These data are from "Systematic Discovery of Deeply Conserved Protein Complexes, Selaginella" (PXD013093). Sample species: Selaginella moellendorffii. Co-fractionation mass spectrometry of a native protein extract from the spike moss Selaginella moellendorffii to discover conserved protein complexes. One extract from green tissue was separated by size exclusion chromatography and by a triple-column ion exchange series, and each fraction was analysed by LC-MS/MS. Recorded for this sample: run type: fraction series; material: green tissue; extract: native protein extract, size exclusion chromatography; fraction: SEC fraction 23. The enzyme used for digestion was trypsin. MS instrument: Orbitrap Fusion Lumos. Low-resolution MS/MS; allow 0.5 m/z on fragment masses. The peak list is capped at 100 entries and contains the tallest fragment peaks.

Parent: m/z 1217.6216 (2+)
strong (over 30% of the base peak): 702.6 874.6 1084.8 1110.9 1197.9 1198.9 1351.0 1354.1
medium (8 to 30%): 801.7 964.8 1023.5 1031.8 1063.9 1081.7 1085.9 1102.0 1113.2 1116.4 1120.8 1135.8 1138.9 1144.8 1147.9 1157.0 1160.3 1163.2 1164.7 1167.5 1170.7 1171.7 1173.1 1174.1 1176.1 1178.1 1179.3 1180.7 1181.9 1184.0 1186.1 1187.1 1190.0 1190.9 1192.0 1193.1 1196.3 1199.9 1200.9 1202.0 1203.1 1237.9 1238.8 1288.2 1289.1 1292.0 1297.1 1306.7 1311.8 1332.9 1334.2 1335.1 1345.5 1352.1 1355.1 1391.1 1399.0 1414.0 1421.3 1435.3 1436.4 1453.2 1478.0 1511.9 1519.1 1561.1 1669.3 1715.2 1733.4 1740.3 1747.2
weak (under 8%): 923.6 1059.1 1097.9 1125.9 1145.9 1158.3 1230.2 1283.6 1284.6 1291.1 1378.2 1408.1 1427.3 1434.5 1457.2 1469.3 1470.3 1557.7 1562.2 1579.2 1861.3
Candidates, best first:
#1 DGM[+15.9949]LYVASEVGVLPIPDSDIISK (prob. 0.90)
Calculated monoisotopic mass: 2433.2349 Da; Mass error: -2.6 ppm; Explained intensity: 39%; Backbone bonds with an ion: 8 of 22; Order taken from the database: D1-V6, S8-E9, P14-I15, P16-K23
Marked peaks:
- y8, 874.6
- b9-18, 964.8
- b10, 1081.7
- y10, 1084.8
- y10 isotope, 1085.9
- b11-18, 1120.8
- b11, 1138.9
- y11, 1197.9
- y11 isotope, 1198.9
- b12, 1237.9
- b12 isotope, 1238.8
- y12, 1297.1
- b13-18, 1332.9
- b13, 1351.0
- b13 isotope, 1352.1
- y13, 1354.1
- y13 isotope, 1355.1
- y14, 1453.2
- b15, 1561.1
- b15 isotope, 1562.2
- y16, 1669.3
- y17, 1740.3